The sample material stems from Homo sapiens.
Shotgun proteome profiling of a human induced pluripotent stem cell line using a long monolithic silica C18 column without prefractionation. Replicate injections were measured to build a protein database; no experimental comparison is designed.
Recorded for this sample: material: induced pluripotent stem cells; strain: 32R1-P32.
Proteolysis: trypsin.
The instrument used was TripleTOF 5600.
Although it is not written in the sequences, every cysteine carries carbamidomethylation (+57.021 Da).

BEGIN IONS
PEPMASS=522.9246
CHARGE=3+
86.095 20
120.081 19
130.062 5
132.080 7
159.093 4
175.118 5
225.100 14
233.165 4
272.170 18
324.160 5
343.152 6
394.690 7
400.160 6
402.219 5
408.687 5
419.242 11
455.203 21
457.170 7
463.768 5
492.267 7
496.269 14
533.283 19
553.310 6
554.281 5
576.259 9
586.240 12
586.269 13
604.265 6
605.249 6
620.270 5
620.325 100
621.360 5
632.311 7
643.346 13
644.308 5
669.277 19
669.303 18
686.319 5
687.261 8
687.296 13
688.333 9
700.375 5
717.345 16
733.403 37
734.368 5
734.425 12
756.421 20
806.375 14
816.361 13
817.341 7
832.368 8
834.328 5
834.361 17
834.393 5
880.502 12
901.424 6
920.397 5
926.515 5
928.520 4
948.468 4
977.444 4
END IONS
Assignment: HSVMMTFLSNMLR [99%]
Molecular formula: C67H111N19O18S3
Calculated monoisotopic mass: 1565.7517 Da
Error: +0.2 ppm
Intensity explained: 48%
Bond coverage: 9 of 12
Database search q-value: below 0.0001
Taxon: Homo sapiens
Order not shown by the fragments: H1-S2, V3-M4, M11-L12
Fragment matches: 86.095 imm L/I; 120.081 imm F; 175.118 y1; 225.100 b2; 402.219 y3-NH3; 408.687 b7-H2O^2; 419.242 y3; 455.203 b4; 533.283 y4; 586.240 b5; 620.325 y5; 669.277 b6-H2O; 687.296 b6; 733.403 y6; 816.361 b7-H2O; 834.361 b7